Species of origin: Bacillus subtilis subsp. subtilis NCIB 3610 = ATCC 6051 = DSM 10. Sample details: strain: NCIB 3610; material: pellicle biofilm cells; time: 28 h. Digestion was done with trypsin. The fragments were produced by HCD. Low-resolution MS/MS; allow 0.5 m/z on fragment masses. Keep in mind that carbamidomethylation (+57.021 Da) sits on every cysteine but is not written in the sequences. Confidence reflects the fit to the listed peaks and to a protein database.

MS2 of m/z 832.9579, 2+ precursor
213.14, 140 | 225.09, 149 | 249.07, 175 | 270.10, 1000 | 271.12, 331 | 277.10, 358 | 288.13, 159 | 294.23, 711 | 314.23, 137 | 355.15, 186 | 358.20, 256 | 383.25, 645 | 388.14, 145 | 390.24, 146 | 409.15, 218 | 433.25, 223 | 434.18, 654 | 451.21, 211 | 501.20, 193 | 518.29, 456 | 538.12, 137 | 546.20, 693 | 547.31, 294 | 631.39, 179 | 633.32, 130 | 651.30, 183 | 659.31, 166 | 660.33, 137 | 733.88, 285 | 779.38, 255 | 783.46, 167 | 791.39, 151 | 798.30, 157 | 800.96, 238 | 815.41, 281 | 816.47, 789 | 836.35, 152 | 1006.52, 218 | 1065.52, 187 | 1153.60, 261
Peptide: VVGQQFNIKLEDFK (99%)
Modifications: none
Chemical formula: C77H121N19O22
Calculated monoisotopic mass: 1663.8934 Da
Precursor mass error: +4.7 ppm
Cleavages seen: 9 of 13
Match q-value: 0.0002
Protein's organism: Bacillus subtilis
Neutral mass: 1663.901 Da
Assigned peaks:
y2	294.23
y3	409.15
y4	538.12
y5	651.30
y6	779.38
y8	1006.52
y9	1153.60
y12++	733.88
y13++	783.46
b6	659.31
y2-NH3	277.10
y5-H2O	633.32
a6	631.39